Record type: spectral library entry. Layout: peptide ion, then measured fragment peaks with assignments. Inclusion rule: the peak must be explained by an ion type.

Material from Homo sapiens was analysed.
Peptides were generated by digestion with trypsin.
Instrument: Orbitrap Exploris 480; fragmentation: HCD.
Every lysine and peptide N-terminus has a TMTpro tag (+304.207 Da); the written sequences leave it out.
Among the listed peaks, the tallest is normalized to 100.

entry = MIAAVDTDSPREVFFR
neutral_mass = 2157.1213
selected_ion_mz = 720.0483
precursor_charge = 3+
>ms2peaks
112.087; 20.22 <R-NH3 immonium>
120.081; 68.85 <F immonium>
158.093; 21.48 <y1-NH3+>
175.119; 100.00 <y1+>
217.082; 10.00 <int(DT)>
305.215; 54.76 <tag ion>
408.260; 11.14 <a1+>
436.255; 46.01 <b1+>
467.251; 12.51 <y7-NH3++>
469.255; 12.44 <y3+>
519.280; 86.59 <y8++>
549.339; 31.75 <b2+>
568.324; 24.97 <y4+>
620.376; 37.93 <b3+>
627.318; 56.56 <y10++>
691.413; 45.24 <b4+>
697.368; 20.37 <y5+>
905.511; 13.83 <b6+>
933.494; 26.61 <y7-NH3+>
1020.527; 35.28 <y8-NH3+>
1037.553; 21.48 <y8+>
1135.552; 10.31 <y9-NH3+>
1236.601; 16.17 <y10-NH3+>
1351.628; 23.89 <y11-NH3+>
1450.698; 12.96 <y12-NH3+>
1592.780; 15.10 <y14-NH3+>
P(correct): 0.99

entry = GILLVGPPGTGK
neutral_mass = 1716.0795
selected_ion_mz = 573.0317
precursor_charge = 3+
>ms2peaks
155.082; 27.27 <int(GP)>
252.134; 5.55 <int(GPP)>
305.214; 27.78 <tag ion>
362.236; 21.15 <b1+>
373.230; 6.71 <y5-H2O++>
382.235; 15.26 <y5++>
430.762; 26.39 <y6++>
447.325; 14.45 <a2+>
451.320; 52.00 <y1+>
475.320; 52.20 <b2+>
508.341; 26.37 <y2+>
560.409; 6.21 <a3+>
588.404; 100.00 <b3+>
609.388; 13.21 <y3+>
648.401; 4.51 <y4-H2O+>
666.411; 25.17 <y4+>
673.492; 8.31 <a4+>
701.488; 66.70 <b4+>
745.452; 7.10 <y5-H2O+>
763.463; 48.88 <y5+>
800.556; 11.60 <b5+>
857.576; 14.27 <b6+>
860.518; 4.53 <y6+>
P(correct): 0.99

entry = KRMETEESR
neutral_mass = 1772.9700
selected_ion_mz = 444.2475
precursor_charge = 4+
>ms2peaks
112.087; 26.37 <R-NH3 immonium>
157.109; 4.32 <y1-H2O+>
158.093; 28.87 <y1-NH3+>
175.119; 100.00 <y1+>
245.125; 9.59 <y2-NH3+>
262.151; 66.84 <y2+>
305.215; 18.52 <tag ion>
369.263; 5.55 <b1++>
373.184; 4.17 <y3-H2O+>
391.194; 15.43 <y3+>
438.799; 12.53 <b2-NH3++>
461.935; 4.23 <b6+++>
502.225; 3.83 <y4-H2O+>
504.319; 4.61 <b3-NH3++>
520.234; 6.99 <y4+>
621.284; 15.80 <y5+>
732.317; 6.07 <y6-H2O+>
750.325; 8.50 <y6+>
881.366; 14.16 <y7+>
1020.442; 7.05 <y8-NH3+>
P(correct): 0.99

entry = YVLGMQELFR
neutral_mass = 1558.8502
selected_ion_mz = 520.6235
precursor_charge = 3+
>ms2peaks
112.087; 5.80 <R-NH3 immonium>
120.081; 50.93 <F immonium>
136.076; 20.47 <Y immonium>
158.093; 14.75 <y1-NH3+>
161.075; 9.80 <int(GM-CO)>
175.119; 46.56 <y1+>
189.070; 4.98 <int(GM)>
258.109; 10.82 <int(QE)>
305.161; 11.64 <y2-NH3+>
305.214; 25.78 <tag ion>
322.188; 13.70 <y2+>
337.686; 7.90 <y5-H2O++>
371.193; 5.33 <int(QEL)>
418.245; 4.30 <y3-NH3+>
435.272; 16.04 <y3+>
440.283; 32.67 <a1+>
446.171; 5.83 <int(GMQE)>
468.278; 100.00 <b1+>
539.351; 16.28 <a2+>
546.303; 4.78 <y4-H2O+>
564.313; 22.63 <y4+>
567.346; 76.56 <b2+>
675.344; 15.39 <y5-NH3+>
680.429; 17.10 <b3+>
692.372; 23.41 <y5+>
737.453; 33.03 <b4+>
823.414; 7.61 <y6+>
863.411; 6.12 <y7-NH3+>
880.433; 35.25 <y7+>
P(correct): 0.99

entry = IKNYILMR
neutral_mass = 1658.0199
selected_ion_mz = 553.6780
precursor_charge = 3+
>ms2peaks
112.087; 11.36 <R-NH3 immonium>
136.076; 41.57 <Y immonium>
158.093; 18.44 <y1-NH3+>
175.119; 100.00 <y1+>
289.133; 14.83 <y2-NH3+>
305.215; 26.38 <tag ion>
306.160; 11.33 <y2+>
390.303; 11.59 <a1+>
402.217; 6.41 <y3-NH3+>
418.298; 17.42 <b1+>
419.243; 13.08 <y3+>
425.804; 14.07 <b2++>
482.825; 45.50 <b3++>
532.328; 10.25 <y4+>
564.357; 31.81 <b4++>
620.899; 14.38 <b5++>
695.392; 10.82 <y5+>
792.408; 8.98 <y6-NH3+>
809.433; 15.18 <y6+>
P(correct): 0.99

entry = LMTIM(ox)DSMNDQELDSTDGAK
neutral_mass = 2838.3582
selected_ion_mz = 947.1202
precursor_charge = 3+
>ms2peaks
202.082; 12.00 <int(ND-CO)>
229.119; 9.51 <int(LD)>
230.077; 11.89 <int(ND)>
244.093; 16.42 <int(DQ)>
258.109; 11.23 <int(QE)>
263.070; 19.42 <int(M(ox)D)>
305.215; 43.28 <tag ion>
361.117; 13.04 <int(MND)>
373.135; 10.46 <int(DQE)>
390.305; 13.46 <a1+>
418.299; 52.59 <b1+>
451.320; 100.00 <y1+>
522.356; 23.17 <y2+>
549.339; 52.65 <b2+>
579.378; 80.75 <y3+>
632.376; 24.86 <b3-H2O+>
650.387; 71.54 <b3+>
694.406; 39.26 <y4+>
735.476; 10.60 <a4+>
745.458; 19.29 <b4-H2O+>
763.470; 90.35 <b4+>
795.454; 21.83 <y5+>
846.506; 11.29 <b5-CH4SO+>
882.484; 24.14 <y6+>
910.507; 24.65 <b5+>
961.535; 18.30 <b6-CH4SO+>
997.513; 21.85 <y7+>
1025.533; 20.02 <b6+>
1048.566; 14.31 <b7-CH4SO+>
1110.598; 13.78 <y8+>
1112.564; 19.64 <b7+>
P(correct): 0.99